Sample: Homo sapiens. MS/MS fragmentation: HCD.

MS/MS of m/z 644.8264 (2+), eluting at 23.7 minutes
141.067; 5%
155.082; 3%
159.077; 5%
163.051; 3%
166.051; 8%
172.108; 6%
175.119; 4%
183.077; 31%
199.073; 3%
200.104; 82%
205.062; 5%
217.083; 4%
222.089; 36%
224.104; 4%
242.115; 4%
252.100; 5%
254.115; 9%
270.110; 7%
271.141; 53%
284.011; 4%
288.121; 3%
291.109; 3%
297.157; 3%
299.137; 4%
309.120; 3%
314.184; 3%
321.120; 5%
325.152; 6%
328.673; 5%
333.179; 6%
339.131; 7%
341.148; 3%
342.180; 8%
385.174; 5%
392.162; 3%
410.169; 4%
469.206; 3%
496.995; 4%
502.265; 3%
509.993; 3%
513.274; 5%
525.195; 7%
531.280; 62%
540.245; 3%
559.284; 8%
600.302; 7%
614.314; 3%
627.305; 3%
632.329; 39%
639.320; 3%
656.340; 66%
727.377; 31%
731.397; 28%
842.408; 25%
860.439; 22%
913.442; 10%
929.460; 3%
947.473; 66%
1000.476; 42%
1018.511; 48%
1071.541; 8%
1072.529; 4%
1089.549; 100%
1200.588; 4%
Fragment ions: 333.18 (y3) | 531.28 (y5) | 632.33 (y6) | 731.40 (y7) | 860.44 (y8) | 947.47 (y9) | 1018.51 (y10) | 1089.55 (y11) | 200.10 (b2) | 271.14 (b3) | 342.18 (b4) | 513.27 (y5-H2O) | 614.31 (y6-H2O) | 929.46 (y9-H2O) | 1071.54 (y11-H2O) | 1072.53 (y11-NH3) | 1200.59 (y12-NH3) | 600.30 (y12-H2O 2+) | 183.08 (b2-NH3) | 254.12 (b3-NH3) | 325.15 (b4-NH3) | 540.25 (b6-H2O) | 172.11 (a2) | 314.18 (a4) | 141.07 (int AS-H2O) | 159.08 (int AS) | 199.07 (int SE-H2O) | 217.08 (int SE) | 270.11 (int ASE-H2O) | 288.12 (int ASE) | 385.17 (int PTGE)
Putative peptide: AQAASEVTPTGEK (secure)
Molecular formula: C53H89N15O22
Backbone bonds with an ion: 8 of 12
Organism: Homo sapiens
Neutral mass: 1287.638 Da